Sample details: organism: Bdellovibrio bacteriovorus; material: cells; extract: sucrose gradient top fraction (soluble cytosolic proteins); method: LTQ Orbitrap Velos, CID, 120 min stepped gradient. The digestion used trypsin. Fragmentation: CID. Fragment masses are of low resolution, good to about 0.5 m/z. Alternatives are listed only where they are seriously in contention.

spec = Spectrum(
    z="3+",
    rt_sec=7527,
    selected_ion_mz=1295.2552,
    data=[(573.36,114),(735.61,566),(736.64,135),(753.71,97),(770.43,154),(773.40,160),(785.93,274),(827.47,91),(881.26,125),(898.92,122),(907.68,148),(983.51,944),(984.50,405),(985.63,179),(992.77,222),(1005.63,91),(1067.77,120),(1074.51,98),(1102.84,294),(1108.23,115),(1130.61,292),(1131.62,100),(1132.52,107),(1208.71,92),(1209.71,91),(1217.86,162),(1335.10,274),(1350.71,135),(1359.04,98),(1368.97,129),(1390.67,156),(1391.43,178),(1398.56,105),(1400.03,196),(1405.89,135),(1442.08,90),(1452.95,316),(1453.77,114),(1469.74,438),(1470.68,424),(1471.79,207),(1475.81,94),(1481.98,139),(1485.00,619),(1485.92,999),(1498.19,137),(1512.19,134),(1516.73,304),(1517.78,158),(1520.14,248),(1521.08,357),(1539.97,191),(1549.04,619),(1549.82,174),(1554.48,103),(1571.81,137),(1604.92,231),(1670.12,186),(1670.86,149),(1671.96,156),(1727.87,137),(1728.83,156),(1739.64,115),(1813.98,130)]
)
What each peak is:
573.36,y5
773.40,y7 +SI
983.51,y9 +PL
1130.61,y10 +M[Oxidation]
1469.74,y13 +PEL
785.93,y14²⁺ +T
1813.98,y16 +NE
907.68,y16²⁺
992.77,y18²⁺ +AV
1074.51,y19²⁺ +Y
1102.84,y20²⁺ +G
1335.10,y24²⁺
1398.56,y25²⁺ +Q
1485.00,y27²⁺ +GD
1520.14,y28²⁺ +A
1549.04,y29²⁺ +G
1670.12,y31²⁺ +NQ
1475.81,y27-H2O²⁺
1442.08,b27-H2O²⁺
735.61,y20³⁺ or y13²⁺
984.50,y9+i
1131.62,y10+i
1470.68,y13+i
Likeliest peptide: ETLSDNQGAGDQGLM[Oxidation]FGYAVNETPELM[Oxidation]PLSIAMSHK [0.90]
Modified residues: oxidation on M15 and oxidation on M27
Calculated monoisotopic mass: 3882.7750 Da
Bonds covered: 16 of 35
Observed mass: 3882.744 Da
Order taken from the database: E1-D5, N6-Q7, G10-D11, G13-F16, A19-V20, N21-E22, P24-L26, P28-L29, S30-I31, A32-K36